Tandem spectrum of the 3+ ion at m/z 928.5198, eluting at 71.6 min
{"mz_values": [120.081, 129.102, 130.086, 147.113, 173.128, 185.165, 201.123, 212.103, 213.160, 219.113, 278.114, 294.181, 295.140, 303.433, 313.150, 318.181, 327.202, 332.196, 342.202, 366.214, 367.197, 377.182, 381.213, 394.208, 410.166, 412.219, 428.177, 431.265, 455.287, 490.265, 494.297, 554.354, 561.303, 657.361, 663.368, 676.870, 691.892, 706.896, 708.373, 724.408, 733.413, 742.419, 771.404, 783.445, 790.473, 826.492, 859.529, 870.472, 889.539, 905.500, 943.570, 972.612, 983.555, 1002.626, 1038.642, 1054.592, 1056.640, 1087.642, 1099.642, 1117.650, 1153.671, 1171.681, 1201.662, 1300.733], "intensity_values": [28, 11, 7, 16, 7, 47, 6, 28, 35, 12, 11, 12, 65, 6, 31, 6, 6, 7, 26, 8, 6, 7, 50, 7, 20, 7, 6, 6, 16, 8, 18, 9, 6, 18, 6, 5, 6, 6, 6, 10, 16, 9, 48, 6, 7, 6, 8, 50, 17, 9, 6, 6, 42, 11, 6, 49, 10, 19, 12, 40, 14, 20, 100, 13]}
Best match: IVELVK[+162.0528]VLDPNTVFALVNYISFK [90%]
Modifications: a hexose on K6
Formula: C132H211N27O38
Explained intensity: 79%
Backbone bonds with an ion: 18 of 22
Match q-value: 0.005
Taxon: Bos taurus
Peak assignments: 147.113 [y1], 294.181 [y2], 381.213 [y3], 494.297 [y4], 657.361 [y5], 771.404 [y6], 870.472 [y7], 983.555 [y8], 1054.592 [y9], 1201.662 [y10], 1300.733 [y11], 213.160 [b2], 342.202 [b3], 455.287 [b4], 554.354 [b5], 943.570 [b7], 1171.681 [b9], 691.892 [b11^2], 742.419 [b12^2], 129.102 [y1-18], 130.086 [y1-17], 826.492 [b6-18], 1038.642 [b8-18], 1153.671 [b9-18], 733.413 [b12-18^2], 185.165 [a2], 173.128 [internal-TV-28], 201.123 [internal-TV], 212.103 [internal-PN], 219.113 [internal-FA], 278.114 [internal-NY], 295.140 [internal-PNT-18], 313.150 [internal-PNT], 318.181 [internal-VFA], 327.202 [internal-LVN], 332.196 [internal-FAL], 377.182 [internal-VNY], 412.219 [internal-PNTV], 428.177 [internal-DPNT], 431.265 [internal-VFAL], 490.265 [internal-LVNY], 120.081 [Imm-F]

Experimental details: The study's record names Homo sapiens and Mycobacterium tuberculosis H37Rv. Sample details: material: exhaled breath condensate; extract: total protein, trypsin digest. Digestion of the proteins employed trypsin. MS instrument: Q Exactive HF-X.